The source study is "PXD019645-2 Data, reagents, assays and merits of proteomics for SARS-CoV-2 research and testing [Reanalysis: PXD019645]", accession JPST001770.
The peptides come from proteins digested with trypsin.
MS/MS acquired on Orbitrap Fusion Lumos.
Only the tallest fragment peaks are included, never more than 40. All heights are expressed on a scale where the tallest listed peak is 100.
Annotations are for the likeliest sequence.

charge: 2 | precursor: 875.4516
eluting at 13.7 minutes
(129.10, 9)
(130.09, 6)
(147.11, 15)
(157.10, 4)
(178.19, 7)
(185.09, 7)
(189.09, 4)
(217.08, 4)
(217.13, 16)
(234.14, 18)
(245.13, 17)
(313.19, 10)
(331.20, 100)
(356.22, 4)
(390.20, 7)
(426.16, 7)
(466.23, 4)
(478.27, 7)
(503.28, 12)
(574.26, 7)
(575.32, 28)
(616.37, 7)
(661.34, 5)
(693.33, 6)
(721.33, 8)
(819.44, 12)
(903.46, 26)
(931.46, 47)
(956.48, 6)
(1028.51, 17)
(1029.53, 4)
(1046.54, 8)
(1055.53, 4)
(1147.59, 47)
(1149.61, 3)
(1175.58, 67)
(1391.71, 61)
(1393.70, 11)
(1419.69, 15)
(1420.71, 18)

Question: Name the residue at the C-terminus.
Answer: K, that is, lysine.

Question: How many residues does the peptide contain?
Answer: 15 amino acid residues.

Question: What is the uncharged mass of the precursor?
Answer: 1748.889 Da, from (m/z − 1.00728) × 2.

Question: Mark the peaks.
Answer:
  147.11 y1
  234.14 y2
  331.20 y3
  478.27 y4
  575.32 y5
  819.44 y7
  217.08 b2
  574.26 b5
  721.33 b6
  931.46 b8
  466.23 b8 2+
  1028.51 b9
  1175.58 b10
  1419.69 b12
  129.10 y1-H2O
  130.09 y1-NH3
  313.19 y3-H2O
  189.09 a2
  693.33 a6
  903.46 a8
  1147.59 a10
  1391.71 a12
  157.10 int PS-CO
  185.09 int PS
  217.13 int FP-CO
  245.13 int FP

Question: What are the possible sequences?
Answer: SESNRFPLPFPFPSK
Probability: 99%

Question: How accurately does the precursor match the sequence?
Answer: theoretical_mz=875.4516; error=0.0 ppm.